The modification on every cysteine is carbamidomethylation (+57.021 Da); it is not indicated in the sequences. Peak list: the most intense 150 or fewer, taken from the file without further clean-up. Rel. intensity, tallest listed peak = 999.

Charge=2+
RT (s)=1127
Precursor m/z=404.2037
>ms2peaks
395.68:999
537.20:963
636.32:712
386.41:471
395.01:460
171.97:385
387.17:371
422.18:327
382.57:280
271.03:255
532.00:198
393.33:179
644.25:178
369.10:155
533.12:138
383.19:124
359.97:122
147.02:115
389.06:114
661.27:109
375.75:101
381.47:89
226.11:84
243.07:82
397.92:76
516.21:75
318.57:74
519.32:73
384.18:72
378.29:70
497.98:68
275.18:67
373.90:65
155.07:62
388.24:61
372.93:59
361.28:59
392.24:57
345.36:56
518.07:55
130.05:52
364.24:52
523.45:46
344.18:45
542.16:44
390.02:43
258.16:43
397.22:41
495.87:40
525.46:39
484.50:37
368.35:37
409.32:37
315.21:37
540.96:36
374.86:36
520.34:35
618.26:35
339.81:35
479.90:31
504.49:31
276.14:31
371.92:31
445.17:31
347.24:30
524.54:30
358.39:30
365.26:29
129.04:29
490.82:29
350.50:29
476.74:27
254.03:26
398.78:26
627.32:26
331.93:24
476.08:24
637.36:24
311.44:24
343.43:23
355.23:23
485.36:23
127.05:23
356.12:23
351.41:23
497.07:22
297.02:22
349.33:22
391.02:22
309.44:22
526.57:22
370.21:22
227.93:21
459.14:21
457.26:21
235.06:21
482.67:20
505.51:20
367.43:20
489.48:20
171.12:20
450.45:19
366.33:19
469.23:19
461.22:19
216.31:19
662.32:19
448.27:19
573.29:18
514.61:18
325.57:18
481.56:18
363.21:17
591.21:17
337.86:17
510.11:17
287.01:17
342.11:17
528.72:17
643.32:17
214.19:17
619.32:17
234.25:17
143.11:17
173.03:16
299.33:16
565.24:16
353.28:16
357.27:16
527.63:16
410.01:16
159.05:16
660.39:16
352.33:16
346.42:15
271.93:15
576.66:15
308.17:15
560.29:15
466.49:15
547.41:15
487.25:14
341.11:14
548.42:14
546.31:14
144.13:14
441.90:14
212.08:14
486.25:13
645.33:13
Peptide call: GNVDFQK 0.99
Modifications: none; Calculated mass: 806.3923 Da; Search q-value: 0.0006; Protein: 4-hydroxy-tetrahydrodipicolinate synthase (dapA, Q04796); Position in protein: 18-24; Taxon: Bacillus subtilis; Residues the ladder does not order: none
Annotation:
* 147.02 = y1+
* 155.07 = b2-NH3+
* 171.97 = b2+
* 243.07 = a3+
* 254.03 = b3-NH3+
* 271.03 = b3+
* 275.18 = y2+
* 369.10 = b4-NH3+
* 370.21 = b4-NH3+ isotope
* 375.75 = y6++
* 395.01 = precursor-H2O++
* 422.18 = y3+
* 537.20 = y4+
* 618.26 = y5-H2O+
* 619.32 = y5-H2O+ isotope
* 636.32 = y5+
* 637.36 = y5+ isotope
* 644.25 = b6-NH3+
* 645.33 = b6-NH3+ isotope
* 661.27 = b6+
* 662.32 = b6+ isotope

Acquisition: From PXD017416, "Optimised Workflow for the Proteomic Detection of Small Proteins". This one is from Bacillus subtilis subsp. subtilis str. 168. Conditions of this sample: strain: 168 trp+; material: cells; extract: Lys-C digest; method: LTQ Orbitrap Elite, CID. These are CID spectra. Fragment m/z values are accurate only to about 0.5.